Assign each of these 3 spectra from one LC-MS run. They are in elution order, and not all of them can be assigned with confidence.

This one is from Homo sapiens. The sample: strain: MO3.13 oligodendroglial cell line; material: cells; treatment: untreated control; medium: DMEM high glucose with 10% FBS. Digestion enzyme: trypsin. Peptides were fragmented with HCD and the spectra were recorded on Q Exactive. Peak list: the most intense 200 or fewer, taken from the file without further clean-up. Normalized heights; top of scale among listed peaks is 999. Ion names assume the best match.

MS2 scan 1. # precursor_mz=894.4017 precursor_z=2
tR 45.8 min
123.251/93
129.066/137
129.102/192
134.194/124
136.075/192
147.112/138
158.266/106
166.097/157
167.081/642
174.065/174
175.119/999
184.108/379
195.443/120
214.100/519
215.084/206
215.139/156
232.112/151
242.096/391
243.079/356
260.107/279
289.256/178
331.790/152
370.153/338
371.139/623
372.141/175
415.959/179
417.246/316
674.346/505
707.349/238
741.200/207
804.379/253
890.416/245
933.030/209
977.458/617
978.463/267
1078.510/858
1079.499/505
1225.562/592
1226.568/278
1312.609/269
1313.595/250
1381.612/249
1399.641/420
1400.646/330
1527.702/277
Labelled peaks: no assignments
Top candidate: no confident match
Neutral mass: 1786.789 Da

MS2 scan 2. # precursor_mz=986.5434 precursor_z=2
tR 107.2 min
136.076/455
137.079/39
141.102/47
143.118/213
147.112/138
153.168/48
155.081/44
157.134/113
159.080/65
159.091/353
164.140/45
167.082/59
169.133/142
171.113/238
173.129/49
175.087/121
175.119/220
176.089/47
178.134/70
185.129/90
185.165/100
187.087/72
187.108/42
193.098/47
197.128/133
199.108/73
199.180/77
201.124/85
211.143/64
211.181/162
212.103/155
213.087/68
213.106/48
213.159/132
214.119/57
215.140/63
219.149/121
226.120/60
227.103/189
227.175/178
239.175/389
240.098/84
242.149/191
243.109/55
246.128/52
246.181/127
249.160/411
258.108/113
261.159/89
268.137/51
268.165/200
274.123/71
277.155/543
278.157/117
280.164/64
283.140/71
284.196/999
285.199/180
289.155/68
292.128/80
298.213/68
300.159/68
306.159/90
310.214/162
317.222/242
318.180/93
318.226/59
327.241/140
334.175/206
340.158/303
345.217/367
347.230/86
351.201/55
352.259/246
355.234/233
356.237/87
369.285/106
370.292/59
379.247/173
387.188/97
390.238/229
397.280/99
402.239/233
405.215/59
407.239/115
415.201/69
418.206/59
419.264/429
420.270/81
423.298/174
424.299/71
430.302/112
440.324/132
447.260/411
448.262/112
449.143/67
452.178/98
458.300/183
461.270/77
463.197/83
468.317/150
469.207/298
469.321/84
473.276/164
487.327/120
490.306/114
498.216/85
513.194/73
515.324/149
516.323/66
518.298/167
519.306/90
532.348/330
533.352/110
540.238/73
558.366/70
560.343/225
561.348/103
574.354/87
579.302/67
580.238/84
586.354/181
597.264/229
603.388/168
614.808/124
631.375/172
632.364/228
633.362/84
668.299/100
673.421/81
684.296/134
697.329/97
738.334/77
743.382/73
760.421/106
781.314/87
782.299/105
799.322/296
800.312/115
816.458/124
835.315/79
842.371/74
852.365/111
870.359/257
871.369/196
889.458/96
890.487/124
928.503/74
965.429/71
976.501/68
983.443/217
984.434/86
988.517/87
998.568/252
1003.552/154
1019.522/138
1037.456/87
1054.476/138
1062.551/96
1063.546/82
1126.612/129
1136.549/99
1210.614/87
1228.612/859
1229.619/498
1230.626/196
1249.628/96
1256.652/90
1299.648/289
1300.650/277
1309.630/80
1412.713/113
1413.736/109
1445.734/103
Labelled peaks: no assignments
Top candidate: unidentified
Neutral mass: 1971.072 Da

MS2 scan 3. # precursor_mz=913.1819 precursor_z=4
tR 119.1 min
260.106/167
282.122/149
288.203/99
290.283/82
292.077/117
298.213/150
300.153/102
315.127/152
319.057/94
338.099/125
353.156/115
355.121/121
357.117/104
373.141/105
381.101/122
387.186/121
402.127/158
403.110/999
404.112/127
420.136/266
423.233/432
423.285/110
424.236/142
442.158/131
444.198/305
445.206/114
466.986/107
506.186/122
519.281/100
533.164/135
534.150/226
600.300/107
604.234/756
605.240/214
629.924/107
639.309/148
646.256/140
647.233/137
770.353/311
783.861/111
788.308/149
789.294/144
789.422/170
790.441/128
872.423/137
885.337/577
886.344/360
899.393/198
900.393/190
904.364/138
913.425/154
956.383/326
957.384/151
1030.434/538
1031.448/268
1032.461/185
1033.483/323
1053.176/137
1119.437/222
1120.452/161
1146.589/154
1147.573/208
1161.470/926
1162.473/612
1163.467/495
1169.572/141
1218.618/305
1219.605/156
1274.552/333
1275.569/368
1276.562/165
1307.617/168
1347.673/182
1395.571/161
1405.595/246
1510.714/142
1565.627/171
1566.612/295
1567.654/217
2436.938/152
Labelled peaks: no assignments
Top candidate: unassigned
Neutral mass: 3648.698 Da
Some peaks fit a peptide that may have been co-isolated: QMC[+57.0215]MIMMEMTDFTR (2+), giving b2 (260.106), b3 (420.136), y3 (423.233), y5 (639.309), y6 (770.353), y7 (899.393), y8 (1030.434), y9 (1161.470), y10 (1274.552), y11 (1405.595), y12 (1565.627)